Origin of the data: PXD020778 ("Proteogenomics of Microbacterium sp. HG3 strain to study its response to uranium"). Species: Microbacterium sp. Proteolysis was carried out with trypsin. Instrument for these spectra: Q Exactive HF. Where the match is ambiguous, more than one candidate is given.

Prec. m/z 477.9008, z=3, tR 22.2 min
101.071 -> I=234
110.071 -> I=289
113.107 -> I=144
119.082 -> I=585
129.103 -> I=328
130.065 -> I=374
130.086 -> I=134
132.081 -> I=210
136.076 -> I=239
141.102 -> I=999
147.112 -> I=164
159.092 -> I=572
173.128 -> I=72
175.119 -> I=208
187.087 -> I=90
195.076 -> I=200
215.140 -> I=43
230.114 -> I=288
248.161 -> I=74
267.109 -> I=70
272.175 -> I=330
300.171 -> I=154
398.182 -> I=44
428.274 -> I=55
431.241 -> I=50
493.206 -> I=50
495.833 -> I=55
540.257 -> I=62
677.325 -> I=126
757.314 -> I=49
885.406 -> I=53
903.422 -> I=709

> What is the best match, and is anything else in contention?
IWTQPEHEYTK
Confidence: near certain, 99%

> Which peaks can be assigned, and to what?
101.071 immonium Q | 110.071 immonium H | 129.103 y1-H2O | 130.086 y1-NH3 | 136.076 immonium Y | 147.112 y1 | 159.092 immonium W | 230.114 internal TQ | 248.161 y2 | 267.109 internal EH | 272.175 a2 | 300.171 b2 | 493.206 internal PEHE | 677.325 y5 | 757.314 internal PEHEYT | 885.406 y7-H2O | 903.422 y7

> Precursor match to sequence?
The computed m/z is 477.9016; the error is therefore -1.7 ppm.